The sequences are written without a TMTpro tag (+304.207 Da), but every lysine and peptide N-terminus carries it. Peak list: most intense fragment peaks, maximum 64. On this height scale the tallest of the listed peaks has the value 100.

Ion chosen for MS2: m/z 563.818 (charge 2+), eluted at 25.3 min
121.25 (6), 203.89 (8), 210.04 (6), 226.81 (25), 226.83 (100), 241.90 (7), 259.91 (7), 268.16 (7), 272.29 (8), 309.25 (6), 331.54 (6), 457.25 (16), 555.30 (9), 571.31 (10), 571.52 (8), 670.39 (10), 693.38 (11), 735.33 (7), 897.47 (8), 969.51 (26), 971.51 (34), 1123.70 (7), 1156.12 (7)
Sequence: EHVPNAR
Estimated probability: 90%
Modified residues: only the fixed ones; Chemical formula: C42[13C]7H80N14[15N]2O14; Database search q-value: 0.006; Precursor neutral mass: 1125.621 Da; Order taken from the database: P4-R7
Peak annotations:
- 457.25: y4
- 555.30: precursor-NH3++
- 571.31: b2
- 670.39: b3
- 693.38: y6

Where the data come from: Protease: trypsin. The measurements were made on Orbitrap Fusion Lumos.